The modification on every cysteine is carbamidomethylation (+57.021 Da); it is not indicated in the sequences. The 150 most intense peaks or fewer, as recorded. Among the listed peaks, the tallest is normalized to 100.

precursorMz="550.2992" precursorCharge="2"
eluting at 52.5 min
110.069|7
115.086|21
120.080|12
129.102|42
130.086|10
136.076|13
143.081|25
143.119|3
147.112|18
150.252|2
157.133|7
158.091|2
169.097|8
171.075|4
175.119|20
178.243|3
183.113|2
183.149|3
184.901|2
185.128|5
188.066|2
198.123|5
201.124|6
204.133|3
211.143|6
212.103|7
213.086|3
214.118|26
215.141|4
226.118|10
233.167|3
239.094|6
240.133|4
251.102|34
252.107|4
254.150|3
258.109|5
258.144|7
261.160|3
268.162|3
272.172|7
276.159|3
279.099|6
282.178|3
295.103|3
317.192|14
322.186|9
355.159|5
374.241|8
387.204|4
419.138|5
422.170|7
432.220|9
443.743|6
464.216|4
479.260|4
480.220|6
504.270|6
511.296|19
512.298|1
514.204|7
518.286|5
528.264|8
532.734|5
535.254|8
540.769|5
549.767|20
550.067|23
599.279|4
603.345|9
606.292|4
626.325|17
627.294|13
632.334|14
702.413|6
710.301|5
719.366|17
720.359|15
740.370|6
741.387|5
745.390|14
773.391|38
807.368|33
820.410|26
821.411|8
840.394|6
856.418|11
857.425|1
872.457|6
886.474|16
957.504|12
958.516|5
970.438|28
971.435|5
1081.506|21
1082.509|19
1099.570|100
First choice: AAALFN(+0.98)HNIK, probability 99%
Elemental formula: C50H78N14O14 | Theoretical neutral mass: 1098.5822 Da | Error: +1.5 ppm | Intensity explained: 29% | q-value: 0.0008 | Measured neutral mass: 1098.584 Da | Residues the ladder does not order: none
Assigned peaks:
  110.069 imm(H)
  115.086 a2
  120.080 imm(F)
  129.102 y1-18
  130.086 y1-17
  143.081 b2
  147.112 y1
  214.118 b3
  374.241 y3
  387.204 y6^2+
  443.743 y7^2+
  479.260 y8^2+
  480.220 internal N(+0.98)HNI
  511.296 y4
  512.298 y4 13C
  514.204 internal FN(+0.98)HN
  626.325 y5
  773.391 y6
  840.394 b8
  886.474 y7
  957.504 y8

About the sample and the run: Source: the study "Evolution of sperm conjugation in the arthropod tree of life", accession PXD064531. Sample conditions: organism: Cuerna striata; material: spermatostyles (pooled from several males); extract: SDS-PAGE gel slice, in-gel tryptic digest; fraction: gel slice 3. The protease used was trypsin. These spectra were measured on Orbitrap Fusion Lumos.